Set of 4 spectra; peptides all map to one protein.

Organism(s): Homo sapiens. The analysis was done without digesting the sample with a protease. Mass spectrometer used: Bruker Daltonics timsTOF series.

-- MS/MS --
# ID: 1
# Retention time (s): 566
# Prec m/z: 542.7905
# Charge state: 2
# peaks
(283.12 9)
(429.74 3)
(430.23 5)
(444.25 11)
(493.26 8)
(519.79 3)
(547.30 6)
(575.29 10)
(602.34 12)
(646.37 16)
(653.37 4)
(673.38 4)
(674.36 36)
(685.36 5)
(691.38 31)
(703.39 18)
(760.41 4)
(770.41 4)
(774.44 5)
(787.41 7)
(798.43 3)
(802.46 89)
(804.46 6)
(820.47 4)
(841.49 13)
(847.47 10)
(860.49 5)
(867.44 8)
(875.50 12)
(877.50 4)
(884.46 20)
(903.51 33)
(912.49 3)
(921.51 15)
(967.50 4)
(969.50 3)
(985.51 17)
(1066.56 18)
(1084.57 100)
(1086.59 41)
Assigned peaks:
  283.12 y2 +TY
  884.46 y7
  985.51 y8 +T
  493.26 y8^2
  444.25 b4
  575.29 b5 +M
  674.36 b6 +V
  802.46 b7 +K
  903.51 b8 +T
  867.44 y7-17
  967.50 y8-18
  547.30 a5
  646.37 a6
  875.50 a8
  1084.57 prec
Candidate: VTSRMVKTY
Conf.: near certain, 99%
Other contenders: nothing close

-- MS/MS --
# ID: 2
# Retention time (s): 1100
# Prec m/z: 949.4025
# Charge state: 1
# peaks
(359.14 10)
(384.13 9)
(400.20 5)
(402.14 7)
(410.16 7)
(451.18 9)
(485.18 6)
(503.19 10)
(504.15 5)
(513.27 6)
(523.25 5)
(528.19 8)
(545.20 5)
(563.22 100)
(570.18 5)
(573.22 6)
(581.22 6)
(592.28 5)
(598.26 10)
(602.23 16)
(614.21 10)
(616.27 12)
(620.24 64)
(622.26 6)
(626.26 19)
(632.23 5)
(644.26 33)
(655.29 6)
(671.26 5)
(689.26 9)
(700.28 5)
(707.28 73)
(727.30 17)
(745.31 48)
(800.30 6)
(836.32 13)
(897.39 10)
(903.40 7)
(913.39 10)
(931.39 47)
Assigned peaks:
  563.22 y5
  620.24 y6 +G
  707.28 y7 +S
  836.32 y8 +E
  644.26 b7
  745.31 b8 +T
  545.20 y5-18
  602.23 y6-18
  689.26 y7-18
  523.25 b6-18
  626.26 b7-18
  727.30 b8-18
  616.27 a7
  931.39 prec-18
  359.14 int PGCT
Candidate: IESGPGCTW
Conf.: near certain, 99%
Other contenders: nothing close

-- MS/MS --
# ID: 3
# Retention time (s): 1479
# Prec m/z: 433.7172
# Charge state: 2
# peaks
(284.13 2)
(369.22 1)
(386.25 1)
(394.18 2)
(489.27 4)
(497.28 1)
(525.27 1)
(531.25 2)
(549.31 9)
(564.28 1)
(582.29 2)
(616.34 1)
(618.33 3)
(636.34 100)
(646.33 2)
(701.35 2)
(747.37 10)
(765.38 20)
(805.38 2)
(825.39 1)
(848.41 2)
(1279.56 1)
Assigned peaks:
  549.31 y5
  636.34 y6 +S
  765.38 y7 +E
  531.25 b5
  701.35 b7 +IG
  618.33 y6-18
  747.37 y7-18
Candidate: TESGRIGF
Conf.: near certain, 99%
Other contenders: nothing close

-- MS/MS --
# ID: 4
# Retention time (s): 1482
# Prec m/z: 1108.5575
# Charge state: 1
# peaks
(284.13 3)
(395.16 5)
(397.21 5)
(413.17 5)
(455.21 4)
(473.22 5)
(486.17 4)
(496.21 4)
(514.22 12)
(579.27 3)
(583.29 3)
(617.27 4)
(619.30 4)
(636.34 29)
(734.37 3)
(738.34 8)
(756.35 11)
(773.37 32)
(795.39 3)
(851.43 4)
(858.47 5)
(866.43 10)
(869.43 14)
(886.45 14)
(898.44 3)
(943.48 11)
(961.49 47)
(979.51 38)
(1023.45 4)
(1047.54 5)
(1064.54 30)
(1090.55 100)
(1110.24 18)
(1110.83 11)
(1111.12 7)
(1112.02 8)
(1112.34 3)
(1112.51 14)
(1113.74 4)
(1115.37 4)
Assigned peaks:
  636.34 y6
  866.43 y8 +TE
  979.51 y9 +I
  473.22 b4
  617.27 b6 +SG
  773.37 b7 +R
  886.45 b8 +I
  943.48 b9 +G
  619.30 y6-17
  961.49 y9-18
  756.35 b7-17
  869.43 b8-17
  1090.55 prec-18
Candidate: EITESGRIGF
Conf.: near certain, 99%
Other contenders: nothing close

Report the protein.
Integrin beta-2 (ITGB2, P05107).

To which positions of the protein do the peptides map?
IESGPGCTW (37-45), EITESGRIGF (159-168), TESGRIGF (161-168), VTSRMVKTY (322-330).

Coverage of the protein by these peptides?
Coverage: 28 of 769 residues, 4%.